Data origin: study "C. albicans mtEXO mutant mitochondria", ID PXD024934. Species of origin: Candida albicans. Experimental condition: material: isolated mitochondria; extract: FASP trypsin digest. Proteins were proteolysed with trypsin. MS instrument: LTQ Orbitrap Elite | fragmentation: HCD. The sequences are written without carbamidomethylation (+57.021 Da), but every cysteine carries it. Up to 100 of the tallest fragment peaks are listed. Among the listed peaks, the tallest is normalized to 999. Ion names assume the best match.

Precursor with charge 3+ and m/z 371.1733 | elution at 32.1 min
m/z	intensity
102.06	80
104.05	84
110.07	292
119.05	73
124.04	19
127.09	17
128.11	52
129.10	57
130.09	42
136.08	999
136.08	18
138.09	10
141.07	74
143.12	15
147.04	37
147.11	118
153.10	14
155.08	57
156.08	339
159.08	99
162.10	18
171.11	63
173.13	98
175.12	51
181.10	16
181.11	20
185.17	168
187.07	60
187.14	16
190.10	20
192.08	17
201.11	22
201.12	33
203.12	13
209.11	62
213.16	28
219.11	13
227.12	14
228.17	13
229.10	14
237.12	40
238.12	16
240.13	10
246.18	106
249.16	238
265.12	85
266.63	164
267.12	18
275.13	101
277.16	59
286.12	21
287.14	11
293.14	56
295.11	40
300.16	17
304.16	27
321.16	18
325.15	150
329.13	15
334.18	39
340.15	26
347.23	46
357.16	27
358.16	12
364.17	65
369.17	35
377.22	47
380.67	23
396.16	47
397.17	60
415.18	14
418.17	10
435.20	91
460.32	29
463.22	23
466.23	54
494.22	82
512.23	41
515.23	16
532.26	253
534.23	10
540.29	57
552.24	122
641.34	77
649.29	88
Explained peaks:
y1 +H 156.08
y2 +H 293.14
y3 +A 364.17
y5 +GM 552.24
y6 +P 649.29
y6++ 325.15
b2 +YL 277.16
b3 +G 334.18
b4 +E 463.22
y2-H2O 275.13
y7-H2O++ 380.67
a2 249.16
PG-CO internal 127.09
LG-CO internal 143.12
PG internal 155.08
GE-CO internal 159.08
LG internal 171.11
GE internal 187.07
AH internal 209.11
PGM internal 286.12
LGE internal 300.16
MAH internal 340.15
PGMA internal 357.16
GMAH internal 397.17
PGMAH internal 494.22
Imm-E 102.06
Imm-M 104.05
Imm-H 110.07
Imm-Y 136.08
Sequence: YLGEPGMAHH (prob. 99%)
Modifications: none
Monoisotopic mass: 1110.4917 Da
Matched intensity: 58%
Bond coverage: 7 of 9
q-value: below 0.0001
Source protein: Cytochrome c oxidase subunit 4, mitochondrial (COX4, Q5ALV5)
Observed mass: 1110.498 Da
Order not shown by the fragments: Y1-L2, G6-M7